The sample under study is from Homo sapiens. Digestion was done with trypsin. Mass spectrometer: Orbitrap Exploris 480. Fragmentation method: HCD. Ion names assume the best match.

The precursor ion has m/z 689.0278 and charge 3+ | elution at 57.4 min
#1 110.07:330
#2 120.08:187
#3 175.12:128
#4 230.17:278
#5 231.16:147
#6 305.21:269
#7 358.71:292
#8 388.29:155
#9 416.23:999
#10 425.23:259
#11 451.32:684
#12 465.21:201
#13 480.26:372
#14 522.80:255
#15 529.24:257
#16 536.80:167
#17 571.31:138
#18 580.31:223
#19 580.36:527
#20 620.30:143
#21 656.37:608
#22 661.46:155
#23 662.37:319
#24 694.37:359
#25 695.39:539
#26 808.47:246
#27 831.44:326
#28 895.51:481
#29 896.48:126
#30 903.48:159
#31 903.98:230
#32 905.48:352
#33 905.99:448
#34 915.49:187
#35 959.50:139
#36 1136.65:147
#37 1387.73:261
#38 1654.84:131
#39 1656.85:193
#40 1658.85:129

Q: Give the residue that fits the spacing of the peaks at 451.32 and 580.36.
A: The separation is 129.04, consistent with glutamate (E) at residue mass 129.04.

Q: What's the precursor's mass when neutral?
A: 2064.062 Da, i.e. (m/z − 1.00728) × 3.

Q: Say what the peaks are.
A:
  451.32 y1 +K[TMTpro]
  580.36 y2 +E
  695.39 y3 +D
  808.47 y4 +L
  895.51 y5 +S
  1136.65 y7 +QL
  231.16 b1++ +[TMTpro]-R
  465.21 b4++ +WS[Phospho]D
  529.24 b5++ +Q
  358.71 b3-H3PO4++
  831.44 b4-H3PO4
  416.23 b4-H3PO4++
  959.50 b5-H3PO4
  480.26 b5-H3PO4++
  536.80 b6-H3PO4++
  580.31 b7-H3PO4++
  620.30 b7-H2O++
  1387.73 b9-H3PO4
  694.37 b9-H3PO4++
  656.37 p-H3PO4+++
  305.21 cleaved tag

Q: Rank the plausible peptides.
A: [TMTpro]-RWS[Phospho]DQLSLDEK[TMTpro]
Certainty: firm

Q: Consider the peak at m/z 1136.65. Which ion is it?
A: m/z 1136.65 is y7: the last 7 residues (QLSLDEK), charge 1+.